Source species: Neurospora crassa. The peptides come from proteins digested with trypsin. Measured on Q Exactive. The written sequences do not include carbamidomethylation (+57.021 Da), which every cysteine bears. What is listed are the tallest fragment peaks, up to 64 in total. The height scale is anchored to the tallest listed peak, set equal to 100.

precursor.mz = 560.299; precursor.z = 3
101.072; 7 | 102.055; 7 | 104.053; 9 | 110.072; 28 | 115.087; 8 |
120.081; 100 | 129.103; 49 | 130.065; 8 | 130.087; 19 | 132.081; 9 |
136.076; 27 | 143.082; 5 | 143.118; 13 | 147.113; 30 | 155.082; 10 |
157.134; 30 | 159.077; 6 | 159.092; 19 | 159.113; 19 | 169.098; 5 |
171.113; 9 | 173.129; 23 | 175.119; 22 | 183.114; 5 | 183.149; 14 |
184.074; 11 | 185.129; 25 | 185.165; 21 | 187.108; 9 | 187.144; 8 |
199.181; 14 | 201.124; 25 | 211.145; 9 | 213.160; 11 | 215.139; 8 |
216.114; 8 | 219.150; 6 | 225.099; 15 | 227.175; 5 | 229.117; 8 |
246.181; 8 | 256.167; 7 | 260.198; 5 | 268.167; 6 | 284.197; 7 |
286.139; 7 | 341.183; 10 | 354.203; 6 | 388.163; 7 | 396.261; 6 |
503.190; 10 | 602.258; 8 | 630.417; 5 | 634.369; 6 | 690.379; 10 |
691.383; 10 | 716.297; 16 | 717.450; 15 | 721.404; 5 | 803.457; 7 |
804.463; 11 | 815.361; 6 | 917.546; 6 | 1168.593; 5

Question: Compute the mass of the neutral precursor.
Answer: A neutral mass of 1677.875 Da follows from (m/z − 1.00728) × 3.

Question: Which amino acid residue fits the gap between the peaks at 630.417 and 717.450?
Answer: Spacing 87.033 -> serine (S), residue mass 87.032.

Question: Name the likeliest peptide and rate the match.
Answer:
- SHYDVNVFSALSIVK, 99%

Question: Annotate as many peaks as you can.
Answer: 120.081 is Imm-F; 129.103 is y1-H2O; 147.113 is y1; 110.072 is Imm-H; 136.076 is Imm-Y; 130.087 is y1-NH3; 716.297 is b6; 717.450 is y7; 225.099 is b2; 503.190 is b4; 215.139 is y4-NH3++; 602.258 is b5; 246.181 is y2; 388.163 is b3; 815.361 is b7; 630.417 is y6

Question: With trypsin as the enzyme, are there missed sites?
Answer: None were missed.

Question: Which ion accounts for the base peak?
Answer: For m/z 120.081, the assignment is Imm-F: the immonium ion of phenylalanine.

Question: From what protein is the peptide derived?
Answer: Short chain dehydrogenase (NCU02018, Q7SFL4), residues 150 to 164.